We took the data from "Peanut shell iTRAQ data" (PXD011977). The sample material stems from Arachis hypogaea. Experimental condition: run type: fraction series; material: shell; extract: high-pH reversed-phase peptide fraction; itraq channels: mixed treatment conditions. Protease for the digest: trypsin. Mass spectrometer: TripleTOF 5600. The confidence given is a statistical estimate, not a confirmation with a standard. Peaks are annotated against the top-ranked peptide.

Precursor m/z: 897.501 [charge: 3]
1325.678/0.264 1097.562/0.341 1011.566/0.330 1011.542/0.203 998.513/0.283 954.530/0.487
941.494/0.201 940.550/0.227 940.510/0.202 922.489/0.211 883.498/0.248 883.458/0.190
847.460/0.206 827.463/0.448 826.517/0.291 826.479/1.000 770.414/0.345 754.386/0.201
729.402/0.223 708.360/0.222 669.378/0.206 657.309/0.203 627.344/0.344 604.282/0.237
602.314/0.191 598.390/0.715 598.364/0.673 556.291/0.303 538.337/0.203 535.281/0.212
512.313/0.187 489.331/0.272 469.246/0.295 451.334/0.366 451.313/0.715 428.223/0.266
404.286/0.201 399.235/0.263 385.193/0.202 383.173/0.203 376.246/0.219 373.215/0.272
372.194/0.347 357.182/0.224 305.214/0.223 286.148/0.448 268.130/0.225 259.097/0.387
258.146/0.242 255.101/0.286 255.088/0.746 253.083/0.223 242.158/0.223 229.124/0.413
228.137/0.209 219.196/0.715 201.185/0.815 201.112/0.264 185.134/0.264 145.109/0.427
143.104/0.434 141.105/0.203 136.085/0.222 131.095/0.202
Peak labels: 258.146 is b3; 305.214 is tag ion; 372.194 is b4; 451.313 is y1; 469.246 is b5; 512.313 is PSTLL internal; 598.390 is y2; 657.309 is b7; 770.414 is b8; 826.479 is y4; 883.498 is b9; 940.510 is y5; 998.513 is b10; 1011.566 is y6; 1097.562 is b11; 1325.678 is b13
Candidates, best first:
- SGLNPSTLLDVLDLGAIANPMFK[iTRAQ8plex] - 99%
Mods: an iTRAQ 8-plex tag on K23
Chemical formula: C114[13C]7H200N29[15N]O36S
Theoretical neutral mass: 2689.4667 Da
Intensity explained: 29%
Bond coverage: 14 of 22
Neutral mass: 2689.481 Da
Order not fixed by the main ion series: S1-L3, S6-T7, L12-D13, L14-I17, P20-M21